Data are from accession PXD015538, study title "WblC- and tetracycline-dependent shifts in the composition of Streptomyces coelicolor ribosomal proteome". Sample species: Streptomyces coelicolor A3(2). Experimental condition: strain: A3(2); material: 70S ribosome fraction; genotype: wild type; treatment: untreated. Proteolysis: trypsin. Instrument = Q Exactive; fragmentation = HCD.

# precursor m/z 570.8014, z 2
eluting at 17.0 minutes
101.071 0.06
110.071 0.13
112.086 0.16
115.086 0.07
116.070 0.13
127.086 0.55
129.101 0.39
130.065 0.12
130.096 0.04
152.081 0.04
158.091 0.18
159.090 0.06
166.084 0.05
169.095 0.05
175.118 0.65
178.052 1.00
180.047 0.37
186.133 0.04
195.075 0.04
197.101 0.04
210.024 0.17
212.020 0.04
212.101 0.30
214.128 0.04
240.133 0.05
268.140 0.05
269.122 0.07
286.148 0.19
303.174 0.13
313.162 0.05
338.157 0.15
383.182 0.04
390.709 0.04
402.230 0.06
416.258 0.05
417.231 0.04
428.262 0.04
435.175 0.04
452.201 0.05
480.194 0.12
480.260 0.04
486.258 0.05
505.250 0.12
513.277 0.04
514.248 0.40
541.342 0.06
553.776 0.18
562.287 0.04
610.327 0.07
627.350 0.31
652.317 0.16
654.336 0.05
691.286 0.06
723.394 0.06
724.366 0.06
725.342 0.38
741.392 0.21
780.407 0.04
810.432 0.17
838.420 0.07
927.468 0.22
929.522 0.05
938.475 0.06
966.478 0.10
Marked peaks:
y1 175.118
b3 514.248
b5 725.342
y5 627.350
y7 927.468
y6 741.392
y2-NH3 286.148
y1-NH3 158.091
a6 810.432
imm R-NH3 112.086
y2 303.174
b7 966.478
b6 838.420
y5-NH3 610.327
imm W 159.090
y6-NH3 724.366
imm Q 101.071
y3 416.258
b1 214.128
b2-NH3 383.182
precursor-NH3 2+ 562.287
y4-NH3 513.277
a1 186.133
Peptide call: [Carbamidomethyl]-RWNPNIQR
Estimated confidence: highly likely
Lower-ranked matches: none
Mods: carbamidomethylation on the N-terminus
Formula: C49H77N19O13
Precursor error: -5.8 ppm
Intensity explained: 41%
Bonds covered: 6 of 7
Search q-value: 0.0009
Protein match: Large ribosomal subunit protein bL28A (rpmB1, Q9ZBR5)
Residues: 28-35
Taxon: Streptomyces coelicolor